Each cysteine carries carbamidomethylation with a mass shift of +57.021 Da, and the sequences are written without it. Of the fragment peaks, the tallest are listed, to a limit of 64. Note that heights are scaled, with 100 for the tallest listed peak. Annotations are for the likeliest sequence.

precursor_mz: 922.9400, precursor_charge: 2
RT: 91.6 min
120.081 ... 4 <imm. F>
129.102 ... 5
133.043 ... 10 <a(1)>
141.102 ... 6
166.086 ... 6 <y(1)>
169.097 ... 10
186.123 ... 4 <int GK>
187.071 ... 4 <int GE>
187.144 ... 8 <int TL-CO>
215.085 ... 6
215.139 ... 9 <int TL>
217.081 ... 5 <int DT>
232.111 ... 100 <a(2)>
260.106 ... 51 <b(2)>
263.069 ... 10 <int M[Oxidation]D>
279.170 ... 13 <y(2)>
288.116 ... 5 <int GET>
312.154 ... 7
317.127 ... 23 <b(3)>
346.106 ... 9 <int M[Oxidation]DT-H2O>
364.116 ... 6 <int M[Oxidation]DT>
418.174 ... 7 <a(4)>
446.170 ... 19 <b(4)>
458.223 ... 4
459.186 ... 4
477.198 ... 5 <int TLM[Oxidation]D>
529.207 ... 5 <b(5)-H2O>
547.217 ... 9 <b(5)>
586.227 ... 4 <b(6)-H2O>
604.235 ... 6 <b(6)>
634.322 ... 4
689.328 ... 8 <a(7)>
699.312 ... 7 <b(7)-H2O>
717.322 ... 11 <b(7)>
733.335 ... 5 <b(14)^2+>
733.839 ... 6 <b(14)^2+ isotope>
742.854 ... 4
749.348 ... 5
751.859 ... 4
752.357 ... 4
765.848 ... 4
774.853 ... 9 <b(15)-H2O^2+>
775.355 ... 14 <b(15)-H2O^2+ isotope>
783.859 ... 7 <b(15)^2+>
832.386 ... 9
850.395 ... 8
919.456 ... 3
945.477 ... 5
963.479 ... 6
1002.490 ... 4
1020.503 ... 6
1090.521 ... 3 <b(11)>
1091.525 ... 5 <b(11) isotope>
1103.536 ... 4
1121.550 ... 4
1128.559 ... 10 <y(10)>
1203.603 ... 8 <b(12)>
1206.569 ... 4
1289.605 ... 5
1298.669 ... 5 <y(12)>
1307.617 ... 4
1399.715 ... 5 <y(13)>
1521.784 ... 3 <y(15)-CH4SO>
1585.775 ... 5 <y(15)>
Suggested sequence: CVGETGLGKSTLM[Oxidation]DTLF (50%) / CVGETGIGKSTLM[Oxidation]DTLF (50%)
I/L variants: identical fragment masses.

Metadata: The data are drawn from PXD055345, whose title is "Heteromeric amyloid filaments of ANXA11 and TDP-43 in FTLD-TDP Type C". Source organism: Homo sapiens. Conditions of this sample: material: prefrontal cortex, sarkosyl-insoluble filament extract; clinical group: FTLD-TDP type C; extract: sarkosyl-insoluble, chymotrypsin digest; fraction: 1. The digest was prepared with chymotrypsin. Fragmentation: HCD; instrument: Q Exactive Plus.